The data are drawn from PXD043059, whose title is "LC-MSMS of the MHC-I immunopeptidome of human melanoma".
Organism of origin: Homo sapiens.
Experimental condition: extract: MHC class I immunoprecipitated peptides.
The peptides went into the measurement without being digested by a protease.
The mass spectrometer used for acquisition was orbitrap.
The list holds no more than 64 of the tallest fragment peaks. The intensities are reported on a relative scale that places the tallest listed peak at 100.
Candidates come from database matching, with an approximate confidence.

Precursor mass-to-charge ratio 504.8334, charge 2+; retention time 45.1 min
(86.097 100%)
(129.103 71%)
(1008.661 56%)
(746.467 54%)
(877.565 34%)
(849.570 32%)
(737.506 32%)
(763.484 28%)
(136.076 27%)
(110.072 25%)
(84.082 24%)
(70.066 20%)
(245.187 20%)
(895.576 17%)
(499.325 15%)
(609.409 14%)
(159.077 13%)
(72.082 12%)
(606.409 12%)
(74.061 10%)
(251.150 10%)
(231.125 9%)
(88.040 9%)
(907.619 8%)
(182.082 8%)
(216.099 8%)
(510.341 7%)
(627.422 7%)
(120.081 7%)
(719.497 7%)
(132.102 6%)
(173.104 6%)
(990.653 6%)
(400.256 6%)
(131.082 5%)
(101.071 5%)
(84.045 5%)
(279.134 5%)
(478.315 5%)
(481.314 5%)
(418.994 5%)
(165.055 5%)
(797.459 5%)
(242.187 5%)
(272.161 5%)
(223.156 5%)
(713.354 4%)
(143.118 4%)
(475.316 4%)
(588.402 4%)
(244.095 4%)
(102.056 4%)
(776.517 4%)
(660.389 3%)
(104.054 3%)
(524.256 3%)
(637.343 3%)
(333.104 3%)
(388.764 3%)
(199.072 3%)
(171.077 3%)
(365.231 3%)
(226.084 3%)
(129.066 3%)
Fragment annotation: Imm-V at 72.082, a1 at 74.061, Imm-K-17 at 84.082, Imm-L/I at 86.097, Imm-H at 110.072, a2 at 131.082, y1 at 132.102, b2 at 159.077, internal HL-28 at 223.156, internal LK at 242.187, y2 at 245.187, internal HL at 251.150, b3 at 272.161, internal VKH at 365.231, b4 at 400.256, internal VKHL at 478.315, b5-18 at 481.314, b5 at 499.325, y4 at 510.341, y5 at 609.409, b6 at 627.422, y6 at 737.506, b7-18 at 746.467, a8 at 849.570, b8 at 877.565, y8 at 907.619, parent at 1008.661
Peptide call: TGLKVKHLL 99%
Modifications: none
Molecular formula: C47H85N13O11
Calculated monoisotopic mass: 1007.6492 Da
Precursor mass error: +3.1 ppm
Intensity explained: 62%
Cleavages seen: 8 of 8
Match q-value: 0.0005
Protein match: Tyrosine-protein phosphatase non-receptor type 14 (PTPN14, Q15678)
Taxon: Homo sapiens
Measured neutral mass: 1007.652 Da
Residues the ladder does not order: none